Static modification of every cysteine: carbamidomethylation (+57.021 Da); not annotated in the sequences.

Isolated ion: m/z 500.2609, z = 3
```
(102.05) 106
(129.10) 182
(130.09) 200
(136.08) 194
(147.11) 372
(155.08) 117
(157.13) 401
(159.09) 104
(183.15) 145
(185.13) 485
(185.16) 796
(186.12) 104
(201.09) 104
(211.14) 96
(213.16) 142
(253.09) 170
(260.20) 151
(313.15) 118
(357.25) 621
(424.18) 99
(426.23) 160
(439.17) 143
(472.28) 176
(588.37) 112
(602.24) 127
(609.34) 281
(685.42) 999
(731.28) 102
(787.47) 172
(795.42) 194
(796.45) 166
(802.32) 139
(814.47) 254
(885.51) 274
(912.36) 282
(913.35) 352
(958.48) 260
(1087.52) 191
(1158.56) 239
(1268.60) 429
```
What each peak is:
| m/z | ion |
|---|---|
| 147.11 | y1 |
| 260.20 | y2 |
| 357.25 | y3 |
| 472.28 | y4 |
| 609.34 | y5 |
| 795.42 | y6 |
| 958.48 | y7 |
| 1087.52 | y8 |
| 1158.56 | y9 |
| 213.16 | b2 |
| 129.10 | y1-H2O |
| 130.09 | y1-NH3 |
| 1268.60 | y10-H2O |
| 185.16 | a2 |
| 183.15 | int PI-CO |
| 201.09 | int AE |
| 211.14 | int PI |
| 253.09 | int HD |
| 439.17 | int WHD |
| 602.24 | int YWHD |
| 102.05 | immonium E |
| 136.08 | immonium Y |
| 159.09 | immonium W |
Possible peptides:
- LVQAEYWHDPIK - 99%
Mods: none
Monoisotopic mass: 1497.7616 Da
Mass error: -0.5 ppm
Explained intensity: 56%
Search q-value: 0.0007
Measured neutral mass: 1497.761 Da
Order taken from the database: L1-V2

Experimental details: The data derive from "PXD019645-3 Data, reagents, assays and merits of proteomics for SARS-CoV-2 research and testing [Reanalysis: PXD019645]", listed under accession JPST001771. Conditions of this sample: material: cells. Cleaved with trypsin. Instrument of acquisition: Orbitrap Fusion Lumos.